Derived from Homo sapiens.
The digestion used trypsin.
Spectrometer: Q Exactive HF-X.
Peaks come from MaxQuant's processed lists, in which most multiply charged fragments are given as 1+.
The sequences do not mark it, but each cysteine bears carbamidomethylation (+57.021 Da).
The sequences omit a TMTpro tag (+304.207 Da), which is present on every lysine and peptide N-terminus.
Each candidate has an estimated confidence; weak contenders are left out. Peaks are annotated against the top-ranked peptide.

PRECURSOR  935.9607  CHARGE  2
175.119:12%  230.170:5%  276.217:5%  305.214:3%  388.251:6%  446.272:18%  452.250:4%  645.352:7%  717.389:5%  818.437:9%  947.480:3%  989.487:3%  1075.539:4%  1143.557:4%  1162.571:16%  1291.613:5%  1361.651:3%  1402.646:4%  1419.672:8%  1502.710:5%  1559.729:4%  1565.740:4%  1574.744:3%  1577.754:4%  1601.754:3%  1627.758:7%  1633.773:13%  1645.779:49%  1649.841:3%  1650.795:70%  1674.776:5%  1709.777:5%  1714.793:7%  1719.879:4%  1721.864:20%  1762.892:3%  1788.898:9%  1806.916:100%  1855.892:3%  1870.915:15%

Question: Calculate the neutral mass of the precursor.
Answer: Evaluating 2 × (m/z − 1.00728) gives 1869.907 Da.

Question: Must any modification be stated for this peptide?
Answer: Yes, specifically oxidation on M1.

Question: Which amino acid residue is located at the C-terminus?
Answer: The residue is arginine (R).

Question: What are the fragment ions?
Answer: 446.272 [y(4)], 1162.571 [y(11)], 1870.915 [prec], 175.119 [y(1)], 818.437 [y(8)], 1419.672 [y(13)], 645.352 [b(3)-CH4SO], 717.389 [y(7)], 1291.613 [y(12)], 1402.646 [y(13)-NH3], 1075.539 [y(10)], 452.250 [b(1)], 989.487 [b(6)-CH4SO], 947.480 [y(9)], 1361.651 [b(10)-CH4SO], 305.214 [cleaved tag]

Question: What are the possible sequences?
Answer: M(ox)QESQETAAEGTLR
Certainty: 99%

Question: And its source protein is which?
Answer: Xin actin-binding repeat-containing protein 1 (XIRP1, Q702N8), residues 763 to 776.